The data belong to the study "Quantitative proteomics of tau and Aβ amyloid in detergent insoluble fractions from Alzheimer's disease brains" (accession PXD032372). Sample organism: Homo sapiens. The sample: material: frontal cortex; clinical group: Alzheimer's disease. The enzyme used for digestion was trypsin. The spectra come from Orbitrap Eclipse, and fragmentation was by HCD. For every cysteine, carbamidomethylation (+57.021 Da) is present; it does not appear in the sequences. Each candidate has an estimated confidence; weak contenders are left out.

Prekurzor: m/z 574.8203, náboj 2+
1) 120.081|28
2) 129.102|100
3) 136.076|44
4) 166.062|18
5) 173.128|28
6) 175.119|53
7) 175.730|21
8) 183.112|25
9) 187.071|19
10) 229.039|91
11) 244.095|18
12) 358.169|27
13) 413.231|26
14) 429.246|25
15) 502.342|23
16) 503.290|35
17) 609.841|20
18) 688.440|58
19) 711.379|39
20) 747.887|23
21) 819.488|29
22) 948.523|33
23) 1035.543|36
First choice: LSEMSVTLLR
Certainty: very high
Modified residues: none | Formula: C49H89N13O16S | Precursor error: -0.9 ppm | Share of listed intensity explained: 35% | Cleavages seen: 6 of 9 | Source protein: Kinesin-like protein KIF1A (KIF1A, Q12756) | Organism: Homo sapiens | Observed mass: 1147.626 Da | Residues the ladder does not order: S5-V6, T7-L9
Ion assignments: 173.128 (a2), 175.119 (y1), 183.112 (b2-H2O), 502.342 (y4), 688.440 (y6), 819.488 (y7), 948.523 (y8), 1035.543 (y9)